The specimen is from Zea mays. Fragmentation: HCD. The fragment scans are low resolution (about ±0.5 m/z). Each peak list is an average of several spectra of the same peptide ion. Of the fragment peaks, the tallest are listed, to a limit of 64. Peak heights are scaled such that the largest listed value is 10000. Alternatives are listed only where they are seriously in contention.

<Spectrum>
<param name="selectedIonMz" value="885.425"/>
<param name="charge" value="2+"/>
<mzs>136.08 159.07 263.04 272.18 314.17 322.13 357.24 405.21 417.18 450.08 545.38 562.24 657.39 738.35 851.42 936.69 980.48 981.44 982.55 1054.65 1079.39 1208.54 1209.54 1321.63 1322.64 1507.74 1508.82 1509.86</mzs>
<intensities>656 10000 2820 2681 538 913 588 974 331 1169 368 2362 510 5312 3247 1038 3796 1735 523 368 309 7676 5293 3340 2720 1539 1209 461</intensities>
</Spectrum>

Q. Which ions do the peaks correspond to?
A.
- 322.13: y2 +FR
- 738.35: y6
- 851.42: y7 +L
- 980.48: y8 +E
- 1208.54: y10 +ID
- 1321.63: y11 +L
- 1507.74: y12 +W
- 263.04: b2 +MM
- 562.24: b4 +WL
- 417.18: y7-H2O²⁺
- 657.39: b5-H2O
- 159.07: immonium W
- 981.44: y8 M+1
- 1209.54: y10 M+1
- 1322.64: y11 M+1
- 1508.82: y12 M+1

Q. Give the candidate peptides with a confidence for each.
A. MMWLIDELGMEVFR, 99%